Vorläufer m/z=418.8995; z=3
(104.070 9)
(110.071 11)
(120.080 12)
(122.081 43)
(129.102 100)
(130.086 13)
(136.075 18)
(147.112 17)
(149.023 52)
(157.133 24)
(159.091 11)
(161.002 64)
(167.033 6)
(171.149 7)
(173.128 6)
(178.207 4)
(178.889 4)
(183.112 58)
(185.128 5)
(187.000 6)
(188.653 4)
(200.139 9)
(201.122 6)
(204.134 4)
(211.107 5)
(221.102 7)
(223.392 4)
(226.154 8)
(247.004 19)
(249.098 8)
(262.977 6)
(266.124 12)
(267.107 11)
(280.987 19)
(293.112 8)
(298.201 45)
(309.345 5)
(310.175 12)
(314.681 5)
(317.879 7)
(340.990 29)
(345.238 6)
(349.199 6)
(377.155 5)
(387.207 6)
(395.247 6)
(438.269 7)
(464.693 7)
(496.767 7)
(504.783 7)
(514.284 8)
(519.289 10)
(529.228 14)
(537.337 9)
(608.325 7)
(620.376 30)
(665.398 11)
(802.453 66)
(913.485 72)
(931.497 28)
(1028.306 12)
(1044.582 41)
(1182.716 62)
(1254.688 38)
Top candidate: [Gln->pyro-Glu]-QVLEHQVKYK
Estimated confidence: firm, 99%
Next best: nothing close
Elemental formula: C58H91N15O16; Monoisotopic mass: 1253.6768 Da; Precursor error: -0.1 ppm; Bonds covered: 8 of 9; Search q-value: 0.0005; Source protein: Exportin-T (XPOT, O43592); Position in protein: 58-67; Protein's organism: Homo sapiens; Measured neutral mass: 1253.677 Da
Fragment assignments:
y1: 147.112
y2: 310.175
y3: 438.269
y4: 537.337
y5: 665.398
y6: 802.453
y7: 931.497
y8: 1044.582
b2: 211.107
y1-H2O: 129.102
y1-NH3: 130.086
y7-H2O: 913.485
y8-NH3(2+): 514.284
a2: 183.112
prec: 1254.688
int(QVKY): 519.289
imm(H): 110.071
imm(Y): 136.075

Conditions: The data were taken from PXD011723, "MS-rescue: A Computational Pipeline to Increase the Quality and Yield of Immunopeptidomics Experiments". Taxon: Homo sapiens. Recorded for this sample: strain: Jurkat; material: cells; health: T-cell acute lymphoblastic leukemia; treatment: lysis with sodium deoxycholate; dose: 0.25% (w/v); extract: HLA class I immunoprecipitation (W6/32); fraction: pooled odd fractions. No digest: the peptides were measured without adding a protease. Data acquired on Orbitrap Fusion Lumos.